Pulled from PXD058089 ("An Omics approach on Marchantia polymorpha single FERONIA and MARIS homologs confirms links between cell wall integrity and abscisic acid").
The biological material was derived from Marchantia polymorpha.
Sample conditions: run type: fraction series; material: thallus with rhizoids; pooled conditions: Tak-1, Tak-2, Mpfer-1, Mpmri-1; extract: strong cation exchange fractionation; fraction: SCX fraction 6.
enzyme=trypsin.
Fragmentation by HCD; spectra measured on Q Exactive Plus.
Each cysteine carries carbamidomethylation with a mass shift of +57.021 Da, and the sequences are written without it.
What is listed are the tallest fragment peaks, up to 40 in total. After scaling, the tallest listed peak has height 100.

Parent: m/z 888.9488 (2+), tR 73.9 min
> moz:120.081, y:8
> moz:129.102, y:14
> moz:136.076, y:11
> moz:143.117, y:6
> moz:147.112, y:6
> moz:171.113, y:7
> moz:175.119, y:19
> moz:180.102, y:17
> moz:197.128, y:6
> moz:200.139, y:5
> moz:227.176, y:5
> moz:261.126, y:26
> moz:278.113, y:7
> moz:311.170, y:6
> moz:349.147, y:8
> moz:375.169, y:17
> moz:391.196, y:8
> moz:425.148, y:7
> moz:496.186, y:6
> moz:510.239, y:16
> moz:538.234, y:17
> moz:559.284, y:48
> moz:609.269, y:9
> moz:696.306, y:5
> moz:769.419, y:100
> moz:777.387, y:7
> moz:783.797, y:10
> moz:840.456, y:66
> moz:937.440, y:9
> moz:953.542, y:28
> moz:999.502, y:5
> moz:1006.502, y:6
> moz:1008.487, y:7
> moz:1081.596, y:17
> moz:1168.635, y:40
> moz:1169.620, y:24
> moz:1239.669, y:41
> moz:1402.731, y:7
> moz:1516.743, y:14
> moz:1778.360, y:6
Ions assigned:
y1 +R	175.119
y3 +SE	391.196
y5 +PA	559.284
y7 +PL	769.419
y8 +A	840.456
y9 +L	953.542
y10 +Q	1081.596
y11 +S	1168.635
y12 +A	1239.669
y13 +Y	1402.731
b2 +LM[Oxidation]	261.126
b3 +N	375.169
b4 +Y	538.234
b5 +A	609.269
b6 +S	696.306
b8 +QL	937.440
b9 +A	1008.487
b2-CH4SO	197.128
b3-CH4SO	311.170
a4	510.239
int NY	278.113
int M[Oxidation]NY	425.148
int M[Oxidation]NYA	496.186
Y immonium	136.076
Candidate sequences: {"LM[Oxidation]NYASQLAPLPASER": "almost certain"}
Modifications: oxidation on M2; Monoisotopic mass: 1775.8876 Da; Precursor error: -2.6 ppm; Cleavages seen: 11 of 15; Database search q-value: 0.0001; Neutral mass: 1775.883 Da